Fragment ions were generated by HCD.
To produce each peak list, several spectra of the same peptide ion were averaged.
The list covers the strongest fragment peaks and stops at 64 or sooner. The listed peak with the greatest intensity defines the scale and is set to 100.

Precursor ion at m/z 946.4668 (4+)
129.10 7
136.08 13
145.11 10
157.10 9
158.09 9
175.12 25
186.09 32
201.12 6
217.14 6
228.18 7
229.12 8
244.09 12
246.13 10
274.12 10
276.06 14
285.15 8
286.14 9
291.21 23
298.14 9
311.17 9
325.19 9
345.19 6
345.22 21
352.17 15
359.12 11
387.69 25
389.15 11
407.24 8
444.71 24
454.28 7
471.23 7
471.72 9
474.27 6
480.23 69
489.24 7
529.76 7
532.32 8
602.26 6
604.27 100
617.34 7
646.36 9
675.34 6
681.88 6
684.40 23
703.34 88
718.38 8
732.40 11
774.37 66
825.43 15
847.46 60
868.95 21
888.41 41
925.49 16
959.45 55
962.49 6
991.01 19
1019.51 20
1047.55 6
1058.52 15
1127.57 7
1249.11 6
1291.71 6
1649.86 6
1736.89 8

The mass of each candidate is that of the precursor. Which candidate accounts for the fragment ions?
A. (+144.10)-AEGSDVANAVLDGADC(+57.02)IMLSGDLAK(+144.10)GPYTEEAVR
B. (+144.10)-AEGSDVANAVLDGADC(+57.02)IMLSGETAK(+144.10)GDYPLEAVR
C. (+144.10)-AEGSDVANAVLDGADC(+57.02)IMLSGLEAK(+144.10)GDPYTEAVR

(+144.10)-AEGSDVANAVLDGADC(+57.02)IMLSGETAK(+144.10)GDYPLEAVR, listed as B. A count of matched b and y ions gives 21 for A, 28 for B and 21 for C.

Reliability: 99%
Peaks accounted for: {"136.08": "immonium Y", "145.11": "whole tag", "158.09": "y(1)-NH3", "175.12": "y(1)", "186.09": "internal AN", "201.12": "internal LS", "229.12": "internal LD", "244.09": "internal DGA", "246.13": "internal C(+57.02)I-CO", "274.12": "internal C(+57.02)I", "276.06": "internal DC(+57.02)", "285.15": "internal VAN", "286.14": "internal DVA", "345.19": "b(2)", "345.22": "y(3)", "359.12": "internal DGAD", "389.15": "internal DC(+57.02)I", "471.23": "b(4)-H2O", "474.27": "y(4)", "489.24": "b(4)", "604.27": "b(5)", "646.36": "y(10) 2+", "675.34": "a(6)", "681.88": "y(11) 2+", "684.40": "y(6)", "703.34": "b(6)", "732.40": "y(12) 2+", "774.37": "b(7)", "825.43": "y(14) 2+", "847.46": "y(7)", "868.95": "y(15) 2+", "888.41": "b(8)", "925.49": "y(16) 2+", "959.45": "b(9)", "962.49": "y(8)", "991.01": "y(17) 2+", "1019.51": "y(9)", "1047.55": "y(18) 2+", "1058.52": "b(10)", "1127.57": "y(19) 2+", "1249.11": "y(22) 2+", "1291.71": "y(10)", "1649.86": "y(14)", "1736.89": "y(15)"}